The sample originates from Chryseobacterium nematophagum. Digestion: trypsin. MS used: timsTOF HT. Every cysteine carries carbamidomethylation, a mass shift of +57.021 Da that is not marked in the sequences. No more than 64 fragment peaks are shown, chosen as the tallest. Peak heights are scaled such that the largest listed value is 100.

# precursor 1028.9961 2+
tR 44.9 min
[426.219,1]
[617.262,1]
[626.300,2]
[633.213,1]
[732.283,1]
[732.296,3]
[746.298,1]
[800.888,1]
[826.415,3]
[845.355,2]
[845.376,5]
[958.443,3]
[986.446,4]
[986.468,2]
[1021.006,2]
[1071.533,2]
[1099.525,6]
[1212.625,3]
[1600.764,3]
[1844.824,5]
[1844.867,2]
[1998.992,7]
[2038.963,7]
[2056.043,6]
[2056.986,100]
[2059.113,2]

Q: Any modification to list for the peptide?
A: No, nothing to report.

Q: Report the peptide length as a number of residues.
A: Residues: 17.

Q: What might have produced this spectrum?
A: VIEDCDIIICSLAEHNR
Confidence: 0.99
Other candidates: -

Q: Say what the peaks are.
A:
mz,ion
2056.986,precursor
1099.525,y9
1844.824,y15
845.376,b7
986.446,y8
826.415,y7
1600.764,y13
1212.625,y10
958.443,b8
626.300,y5
1071.533,b9
732.283,b6
800.888,y13(2+)
426.219,y3
617.262,b5

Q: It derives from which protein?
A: NADPH-dependent oxidoreductase (D1631_15360, A0A3M7TIT5), residues 64 to 80 (not unique: other genes encoding it, 1).

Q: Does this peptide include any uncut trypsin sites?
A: No site was missed.